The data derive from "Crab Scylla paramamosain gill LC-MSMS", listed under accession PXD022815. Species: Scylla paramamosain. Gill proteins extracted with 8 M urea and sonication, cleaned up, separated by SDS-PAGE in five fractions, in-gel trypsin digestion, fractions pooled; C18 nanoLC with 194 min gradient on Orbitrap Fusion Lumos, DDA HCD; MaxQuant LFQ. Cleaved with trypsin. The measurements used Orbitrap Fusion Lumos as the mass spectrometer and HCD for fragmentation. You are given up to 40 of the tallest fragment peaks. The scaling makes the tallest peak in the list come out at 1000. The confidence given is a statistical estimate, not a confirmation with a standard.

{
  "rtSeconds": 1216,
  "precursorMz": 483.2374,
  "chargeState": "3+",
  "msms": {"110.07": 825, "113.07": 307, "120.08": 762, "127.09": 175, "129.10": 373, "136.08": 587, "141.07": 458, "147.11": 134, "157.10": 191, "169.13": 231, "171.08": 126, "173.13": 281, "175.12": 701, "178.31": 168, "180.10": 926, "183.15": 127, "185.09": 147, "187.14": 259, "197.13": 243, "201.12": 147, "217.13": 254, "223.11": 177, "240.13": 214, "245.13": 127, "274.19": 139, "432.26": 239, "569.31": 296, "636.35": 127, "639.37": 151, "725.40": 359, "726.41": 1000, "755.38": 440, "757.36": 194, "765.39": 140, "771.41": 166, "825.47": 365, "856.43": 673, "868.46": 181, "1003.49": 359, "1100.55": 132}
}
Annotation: 274.19 (y2 +RV), 432.26 (y4 +SA), 569.31 (y5 +H), 755.38 (y7 +GE), 856.43 (y8 +T), 1003.49 (y9 +F), 1100.55 (y10 +P), 197.13 (b2-CH4SO), 110.07 (Imm-H), 120.08 (Imm-F)
Sequences that fit: {"LM[Oxidation]SPFTGEHSARV": "98%"}
Mods: oxidation on M2; Elemental formula: C62H98N18O20S; Precursor neutral mass: 1446.690 Da; Stretches of unproven order: L1-S3, G7-E8, S10-A11, R12-V13